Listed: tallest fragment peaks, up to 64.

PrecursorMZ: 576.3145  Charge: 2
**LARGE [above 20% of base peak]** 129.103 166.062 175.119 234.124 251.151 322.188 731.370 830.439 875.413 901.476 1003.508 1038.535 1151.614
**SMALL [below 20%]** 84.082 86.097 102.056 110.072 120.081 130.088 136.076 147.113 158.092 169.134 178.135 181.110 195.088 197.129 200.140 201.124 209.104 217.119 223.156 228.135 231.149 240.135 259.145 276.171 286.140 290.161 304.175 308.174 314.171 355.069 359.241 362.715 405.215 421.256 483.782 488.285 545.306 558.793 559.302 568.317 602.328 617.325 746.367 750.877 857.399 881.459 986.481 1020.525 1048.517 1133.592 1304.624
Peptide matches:
#1 IHAVEGGLAER (confidence 0.99)
Theoretical neutral mass: 1150.6095 Da
Share of listed intensity explained: 55%
Bond coverage: 8 of 10
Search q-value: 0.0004
From protein: Phenol 2-monooxygenase (SMACR_06784, A0A8S8ZNQ0)
Protein positions: 339-349
Species: Sordaria macrospora
Neutral mass: 1150.614 Da
Stretches of unproven order: L8-E10
Fragment annotation: precursor at 1151.614 | y9 at 901.476 | b2 at 251.151 | y10 at 1038.535 | y8 at 830.439 | b3 at 322.188 | y1 at 175.119 | y7 at 731.370 | H immonium at 110.072 | y6 at 602.328 | L/I immonium at 86.097 | internal HA at 209.104 | a2 at 223.156 | y4 at 488.285 | internal LAE at 314.171 | y10-18 at 1020.525 | internal VEG at 286.140 | b4 at 421.256 | y1-17 at 158.092 | internal HA-28 at 181.110 | internal HAV at 308.174 | internal GGL at 228.135 | b3-18 at 304.175 | E immonium at 102.056 | y5 at 545.306

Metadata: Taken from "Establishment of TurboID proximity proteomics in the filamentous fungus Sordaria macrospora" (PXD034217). Species: Sordaria macrospora. Recorded for this sample: material: mycelium; medium: Sordaria Westergaard's medium with 50 nM biotin and 40 mg/L arginine; time: 4 days growth; treatment: biotin boost 10 µM, 30 min; extract: biotin affinity purification (Strep-Tactin). The proteins had been digested by trypsin. Instrument used: Q Exactive HF. The peak lists were processed by MaxQuant, which moves fragments of known charge to their 1+ m/z.